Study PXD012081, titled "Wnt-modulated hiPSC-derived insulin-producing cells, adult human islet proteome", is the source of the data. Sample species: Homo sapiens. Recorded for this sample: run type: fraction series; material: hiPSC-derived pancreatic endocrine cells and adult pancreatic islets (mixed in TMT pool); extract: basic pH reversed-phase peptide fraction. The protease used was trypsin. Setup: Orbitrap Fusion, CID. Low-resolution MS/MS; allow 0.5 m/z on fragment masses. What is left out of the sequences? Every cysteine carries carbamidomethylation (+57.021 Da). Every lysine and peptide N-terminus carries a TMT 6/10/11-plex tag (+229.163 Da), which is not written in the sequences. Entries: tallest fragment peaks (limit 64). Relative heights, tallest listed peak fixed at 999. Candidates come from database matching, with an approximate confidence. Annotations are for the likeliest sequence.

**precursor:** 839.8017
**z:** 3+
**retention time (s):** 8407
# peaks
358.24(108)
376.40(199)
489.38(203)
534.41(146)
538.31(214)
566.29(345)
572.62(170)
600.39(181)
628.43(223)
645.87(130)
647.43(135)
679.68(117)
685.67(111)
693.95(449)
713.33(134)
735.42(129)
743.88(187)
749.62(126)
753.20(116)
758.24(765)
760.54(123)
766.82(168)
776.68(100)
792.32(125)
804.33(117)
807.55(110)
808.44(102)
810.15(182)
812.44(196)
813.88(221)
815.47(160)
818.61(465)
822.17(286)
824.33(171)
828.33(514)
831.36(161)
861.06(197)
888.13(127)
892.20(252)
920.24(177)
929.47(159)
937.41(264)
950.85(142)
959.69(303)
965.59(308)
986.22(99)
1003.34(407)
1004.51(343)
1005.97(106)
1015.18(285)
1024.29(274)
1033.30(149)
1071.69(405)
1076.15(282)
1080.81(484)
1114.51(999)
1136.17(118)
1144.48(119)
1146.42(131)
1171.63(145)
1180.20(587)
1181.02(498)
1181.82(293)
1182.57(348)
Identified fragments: 376.40 [y1] | 489.38 [y2] | 735.42 [y4] | 1003.34 [y7] | 959.69 [y14(2+)] | 1024.29 [y15(2+)] | 1080.81 [y16(2+)] | 358.24 [b1] | 600.39 [b3] | 713.33 [b4] | 758.24 [b10(2+)] | 892.20 [b13(2+)] | 965.59 [b14(2+)] | 1071.69 [b16(2+)] | 1015.18 [b15(2+) or y15-18(2+)]
Peptide: QIEICNRLEEPGNFVLK 99%
Monoisotopic mass: 2516.3827 Da
Explained intensity: 29%
Backbone bonds with an ion: 9 of 16
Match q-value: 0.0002
From protein: Nesprin-2 (SYNE2, Q8WXH0)
Species: Homo sapiens